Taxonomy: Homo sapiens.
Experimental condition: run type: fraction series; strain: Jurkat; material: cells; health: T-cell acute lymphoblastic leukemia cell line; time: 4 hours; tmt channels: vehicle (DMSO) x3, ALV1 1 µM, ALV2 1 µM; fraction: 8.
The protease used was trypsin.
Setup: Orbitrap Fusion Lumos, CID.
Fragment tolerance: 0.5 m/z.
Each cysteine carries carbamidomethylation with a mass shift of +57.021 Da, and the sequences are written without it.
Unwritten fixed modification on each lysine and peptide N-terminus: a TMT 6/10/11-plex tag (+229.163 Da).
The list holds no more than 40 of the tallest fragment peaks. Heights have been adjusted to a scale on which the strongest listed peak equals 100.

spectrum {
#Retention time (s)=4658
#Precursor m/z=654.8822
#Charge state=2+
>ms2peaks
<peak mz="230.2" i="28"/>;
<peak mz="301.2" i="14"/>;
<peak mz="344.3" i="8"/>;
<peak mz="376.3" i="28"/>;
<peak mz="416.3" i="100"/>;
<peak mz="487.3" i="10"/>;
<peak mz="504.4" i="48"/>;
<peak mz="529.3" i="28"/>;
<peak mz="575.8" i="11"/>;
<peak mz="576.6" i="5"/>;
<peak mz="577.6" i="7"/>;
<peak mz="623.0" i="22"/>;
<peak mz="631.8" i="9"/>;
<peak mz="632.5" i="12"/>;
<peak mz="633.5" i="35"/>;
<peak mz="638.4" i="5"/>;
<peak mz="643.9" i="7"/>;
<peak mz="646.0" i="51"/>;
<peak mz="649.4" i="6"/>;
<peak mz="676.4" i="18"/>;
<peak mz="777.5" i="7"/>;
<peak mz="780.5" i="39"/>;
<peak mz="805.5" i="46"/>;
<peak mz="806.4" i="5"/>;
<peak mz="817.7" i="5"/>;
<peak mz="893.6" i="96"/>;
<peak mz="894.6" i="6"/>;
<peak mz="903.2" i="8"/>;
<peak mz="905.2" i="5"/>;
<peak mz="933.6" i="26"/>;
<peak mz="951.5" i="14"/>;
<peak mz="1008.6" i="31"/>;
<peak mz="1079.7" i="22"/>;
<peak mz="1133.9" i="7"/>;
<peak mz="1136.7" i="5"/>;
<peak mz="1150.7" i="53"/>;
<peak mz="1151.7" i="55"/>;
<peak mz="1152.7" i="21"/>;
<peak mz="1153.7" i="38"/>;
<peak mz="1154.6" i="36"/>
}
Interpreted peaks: 301.2 = b1, 376.3 = y1, 416.3 = b2, 487.3 = y2-NH3, 504.4 = y2, 529.3 = b3, 633.5 = y3, 646.0 = prec-H2O^2, 676.4 = b4, 777.5 = a5, 780.5 = y4, 805.5 = b5, 806.4 = b5+i, 893.6 = y5, 894.6 = y5+i, 933.6 = b6, 1008.6 = y6
Candidate: ADLFEQK
Probability: 99%
Other candidates: nothing close
Modified residues: only the fixed ones
Elemental formula: C54[13C]8H99N11[15N]2O17
Theoretical neutral mass: 1307.7491 Da
Explained intensity: 60%
Bonds covered: 6 of 6
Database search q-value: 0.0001
Measured neutral mass: 1307.750 Da
Order taken from the database: none